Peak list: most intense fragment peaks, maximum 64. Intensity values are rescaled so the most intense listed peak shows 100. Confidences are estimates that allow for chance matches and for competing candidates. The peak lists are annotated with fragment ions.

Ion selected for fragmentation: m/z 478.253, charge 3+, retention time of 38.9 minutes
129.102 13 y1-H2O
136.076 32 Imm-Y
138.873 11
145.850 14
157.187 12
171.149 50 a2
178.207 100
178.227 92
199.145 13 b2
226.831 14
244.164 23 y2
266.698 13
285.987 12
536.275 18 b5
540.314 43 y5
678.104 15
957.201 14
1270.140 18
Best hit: VVYSSK(gg)DPAQPK, 90%
Calculated monoisotopic mass: 1431.7358 Da
Intensity explained: 38%
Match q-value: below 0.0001
Protein: Multidrug resistance-associated protein 1 (ABCC1, P33527)
Observed mass: 1431.737 Da
Residues whose order the peaks leave open: Y3-S5, K6-D7, P8-Q10, P11-K12

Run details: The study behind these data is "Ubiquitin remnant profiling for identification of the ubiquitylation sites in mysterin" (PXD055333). Material from Homo sapiens was analysed. The sample: strain: HEK293T; material: cells; extract: K-ε-GG ubiquitin remnant peptide enrichment. Proteolytic enzyme: trypsin. Instrument: Orbitrap Fusion Lumos; fragmentation: HCD.